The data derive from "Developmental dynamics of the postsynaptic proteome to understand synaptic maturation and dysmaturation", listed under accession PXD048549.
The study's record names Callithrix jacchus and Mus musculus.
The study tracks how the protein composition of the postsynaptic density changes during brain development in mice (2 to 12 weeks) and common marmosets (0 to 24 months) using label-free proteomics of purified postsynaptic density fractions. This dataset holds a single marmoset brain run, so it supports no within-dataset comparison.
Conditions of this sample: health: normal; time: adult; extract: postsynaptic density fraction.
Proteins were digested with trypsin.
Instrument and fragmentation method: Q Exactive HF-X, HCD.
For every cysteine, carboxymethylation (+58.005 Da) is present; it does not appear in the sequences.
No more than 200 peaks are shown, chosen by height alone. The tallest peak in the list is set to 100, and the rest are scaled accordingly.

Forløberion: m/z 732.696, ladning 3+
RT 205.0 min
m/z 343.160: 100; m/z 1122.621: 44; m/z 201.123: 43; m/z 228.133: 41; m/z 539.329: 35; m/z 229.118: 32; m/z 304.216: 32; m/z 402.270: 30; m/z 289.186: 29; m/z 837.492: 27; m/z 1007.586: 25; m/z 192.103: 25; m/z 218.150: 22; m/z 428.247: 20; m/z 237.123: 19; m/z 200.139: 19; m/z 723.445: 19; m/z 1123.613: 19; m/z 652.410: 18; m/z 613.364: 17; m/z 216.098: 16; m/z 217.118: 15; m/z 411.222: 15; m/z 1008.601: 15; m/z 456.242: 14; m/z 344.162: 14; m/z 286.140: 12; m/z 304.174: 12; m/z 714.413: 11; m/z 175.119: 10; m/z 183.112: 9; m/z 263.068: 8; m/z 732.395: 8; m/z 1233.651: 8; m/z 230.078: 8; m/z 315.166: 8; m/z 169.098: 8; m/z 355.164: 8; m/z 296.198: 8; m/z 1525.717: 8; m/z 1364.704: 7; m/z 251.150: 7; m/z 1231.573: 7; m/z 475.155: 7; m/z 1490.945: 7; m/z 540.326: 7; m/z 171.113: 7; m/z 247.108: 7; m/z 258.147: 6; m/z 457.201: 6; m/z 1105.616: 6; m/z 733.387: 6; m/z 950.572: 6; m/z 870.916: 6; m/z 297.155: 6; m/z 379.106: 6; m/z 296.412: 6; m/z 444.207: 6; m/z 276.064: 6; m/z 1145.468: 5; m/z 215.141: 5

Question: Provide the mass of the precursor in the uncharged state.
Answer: Evaluating 3 × (m/z − 1.00728) gives 2195.066 Da.

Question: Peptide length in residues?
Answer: A total of 21 residues.

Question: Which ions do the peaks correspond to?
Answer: 218.150 [y2 +AK]; 289.186 [y3 +A]; 402.270 [y4 +L]; 539.329 [y5 +H]; 652.410 [y6 +L]; 723.445 [y7 +A]; 837.492 [y8 +N]; 950.572 [y9 +L]; 1007.586 [y10 +G]; 1122.621 [y11 +N[+0.9840]]; 1364.704 [y13 +NQ]; 1525.717 [y14 +C]; 870.916 [y16++ +NT]; 228.133 [b3 +GGI]; 343.160 [b4 +D]; 456.242 [b5 +I]; 201.123 [y2-NH3]; 1233.651 [y12-NH3]; 200.139 [a3]; 315.166 [a4]; 428.247 [a5]; 171.113 [GI internal]; 216.098 [NT internal]; 229.118 [ID internal]; 251.150 [LH internal]; 263.068 [TC internal]; 276.064 [CN internal]; 286.140 [GID internal]; 444.207 [DINT internal]; 344.162 [b4 M+1]

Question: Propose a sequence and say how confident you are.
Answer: GGIDINTCNQN[+0.9840]GLNALHLAAK
Match confidence: 0.99

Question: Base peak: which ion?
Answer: m/z 343.160 is due to b4, that is, the first 4 residues (GGID), charge 1+.